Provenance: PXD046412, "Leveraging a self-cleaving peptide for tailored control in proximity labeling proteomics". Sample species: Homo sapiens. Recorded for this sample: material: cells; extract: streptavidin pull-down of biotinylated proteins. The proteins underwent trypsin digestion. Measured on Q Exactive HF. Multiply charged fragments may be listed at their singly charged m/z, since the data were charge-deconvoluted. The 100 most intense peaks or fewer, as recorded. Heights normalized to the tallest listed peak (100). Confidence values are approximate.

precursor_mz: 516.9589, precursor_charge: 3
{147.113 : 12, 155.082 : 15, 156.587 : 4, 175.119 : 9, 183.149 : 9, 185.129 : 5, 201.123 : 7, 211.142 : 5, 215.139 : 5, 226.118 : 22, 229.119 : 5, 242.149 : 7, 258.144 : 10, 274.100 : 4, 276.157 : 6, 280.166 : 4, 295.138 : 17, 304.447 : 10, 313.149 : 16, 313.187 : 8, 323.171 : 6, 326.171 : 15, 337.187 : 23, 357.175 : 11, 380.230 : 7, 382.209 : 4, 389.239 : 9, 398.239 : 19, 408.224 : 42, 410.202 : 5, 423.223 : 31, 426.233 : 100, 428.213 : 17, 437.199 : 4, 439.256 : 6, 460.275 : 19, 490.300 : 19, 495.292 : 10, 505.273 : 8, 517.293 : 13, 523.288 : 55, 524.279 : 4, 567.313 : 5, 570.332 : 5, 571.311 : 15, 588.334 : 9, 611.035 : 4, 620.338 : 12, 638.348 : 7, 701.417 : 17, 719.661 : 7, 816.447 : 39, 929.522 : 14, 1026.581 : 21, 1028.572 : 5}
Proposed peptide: PGASLPPLDLQALEK [near certain]
Monoisotopic mass: 1547.8559 Da | Precursor mass error: -0.7 ppm | Explained intensity: 82% | Cleavages seen: 13 of 14 | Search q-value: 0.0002 | Source protein: Pyruvate carboxylase, mitochondrial (PC, P11498) | Protein positions: 978-992 | Species: Homo sapiens | Precursor neutral mass: 1547.855 Da | Order taken from the database: P1-G2
Marked peaks:
- 147.11: y1
- 155.08: b2
- 183.15: internal-LP-CO
- 185.13: internal-AL
- 201.12: internal-SL
- 211.14: internal-LP
- 226.12: b3
- 229.12: internal-LD
- 242.15: internal-LQ
- 258.14: y2-H2O
- 276.16: y2
- 295.14: b4-H2O
- 313.15: b4
- 313.19: internal-LQA
- 326.17: internal-PLD
- 357.18: internal-DLQ
- 389.24: y3
- 398.24: a5
- 408.22: b5-H2O
- 423.22: internal-PPLD
- 426.23: b5
- 428.21: internal-DLQA
- 439.26: internal-PLDL
- 460.28: y4
- 495.29: a6
- 505.27: b6-H2O
- 523.29: b6
- 567.31: internal-PLDLQ
- 571.31: y5-NH3
- 588.33: y5
- 620.34: b7
- 638.35: internal-PLDLQA
- 701.42: y6
- 816.45: y7
- 929.52: y8
- 1026.58: y9